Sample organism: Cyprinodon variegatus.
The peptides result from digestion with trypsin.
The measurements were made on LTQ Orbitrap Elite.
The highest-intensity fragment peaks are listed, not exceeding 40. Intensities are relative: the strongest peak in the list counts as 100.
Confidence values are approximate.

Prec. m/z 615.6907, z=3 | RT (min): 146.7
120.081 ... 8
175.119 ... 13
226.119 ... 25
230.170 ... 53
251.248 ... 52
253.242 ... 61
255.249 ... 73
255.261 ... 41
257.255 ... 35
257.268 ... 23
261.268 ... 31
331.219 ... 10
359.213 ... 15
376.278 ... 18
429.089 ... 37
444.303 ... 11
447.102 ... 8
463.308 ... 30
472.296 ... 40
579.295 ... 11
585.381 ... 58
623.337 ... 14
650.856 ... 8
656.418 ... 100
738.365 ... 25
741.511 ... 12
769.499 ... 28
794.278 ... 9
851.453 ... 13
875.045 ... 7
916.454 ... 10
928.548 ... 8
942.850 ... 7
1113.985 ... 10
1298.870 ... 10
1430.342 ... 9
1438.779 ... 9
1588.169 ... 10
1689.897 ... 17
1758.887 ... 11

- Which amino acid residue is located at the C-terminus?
  Residue: lysine (K).

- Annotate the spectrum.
  y1+ +K[+229.1629]	376.278
y2+ +S	463.308
y3+ +C[+57.0215]	623.337
y4+ +D	738.365
y5+ +L	851.453
b1+ +[+229.1629]-E	359.213
b2+ +L	472.296
b3+ +L	585.381
b4+ +A	656.418
b5+ +L	769.499
a1+	331.219
a2+	444.303
a5+	741.511
tag ion	230.170

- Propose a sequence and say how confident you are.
  [+229.1629]-ELLALPQLDC[+57.0215]SK[+229.1629]
Confidence: 99%

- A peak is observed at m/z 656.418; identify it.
  Peak m/z 656.418 -> b4+: the first 4 residues (ELLA), charge 1+.

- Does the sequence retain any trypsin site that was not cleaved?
  Zero missed sites.

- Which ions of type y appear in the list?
  y1, y2, y3, y4 and y5.

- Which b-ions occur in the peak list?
  b1, b2, b3, b4 and b5.